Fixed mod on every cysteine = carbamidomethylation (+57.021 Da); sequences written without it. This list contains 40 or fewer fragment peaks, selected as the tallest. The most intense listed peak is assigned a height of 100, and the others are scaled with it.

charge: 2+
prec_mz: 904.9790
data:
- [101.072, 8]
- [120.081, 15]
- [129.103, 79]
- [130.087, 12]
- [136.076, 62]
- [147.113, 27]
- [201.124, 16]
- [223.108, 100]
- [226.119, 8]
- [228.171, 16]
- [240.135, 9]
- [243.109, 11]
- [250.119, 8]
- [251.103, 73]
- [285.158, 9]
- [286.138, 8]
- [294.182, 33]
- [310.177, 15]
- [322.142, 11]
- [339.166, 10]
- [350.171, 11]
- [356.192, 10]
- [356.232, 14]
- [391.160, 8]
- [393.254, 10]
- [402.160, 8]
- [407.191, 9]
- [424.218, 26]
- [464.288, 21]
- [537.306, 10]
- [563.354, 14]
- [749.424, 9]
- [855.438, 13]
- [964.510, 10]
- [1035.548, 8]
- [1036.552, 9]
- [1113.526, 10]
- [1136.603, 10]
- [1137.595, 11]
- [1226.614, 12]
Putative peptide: VKQNLLEEGNFINYK
Confidence in the match: very high, 99%
Competing matches: none
Modified residues: none | Calculated monoisotopic mass: 1807.9468 Da | Matched intensity: 44% | Bond coverage: 9 of 14 | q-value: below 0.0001 | Residues the ladder does not order: V1-K2, N4-L5, G9-F11
Marked peaks: 147.113 is y1, 310.177 is y2, 424.218 is y3, 537.306 is y4, 855.438 is y7, 1113.526 is y9, 1226.614 is y10, 228.171 is b2, 356.232 is b3, 129.103 is y1-H2O, 130.087 is y1-NH3, 407.191 is y3-NH3, 356.192 is internal QNL, 101.072 is immonium Q, 120.081 is immonium F, 136.076 is immonium Y

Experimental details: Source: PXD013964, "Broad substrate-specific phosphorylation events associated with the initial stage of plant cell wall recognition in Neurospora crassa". Sample species: Neurospora crassa. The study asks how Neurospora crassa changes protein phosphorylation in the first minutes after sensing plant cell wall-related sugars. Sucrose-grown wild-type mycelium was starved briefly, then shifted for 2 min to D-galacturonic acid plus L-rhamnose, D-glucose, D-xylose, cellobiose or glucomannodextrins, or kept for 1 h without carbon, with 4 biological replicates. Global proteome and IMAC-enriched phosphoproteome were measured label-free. Sample conditions: strain: FGSC 2489; genotype: wild type; medium: Vogel's salts, pre-grown on 2% sucrose; treatment: D-xylose; dose: 2 mM; time: 2 minute. Digest: trypsin. The instrument used was Q Exactive.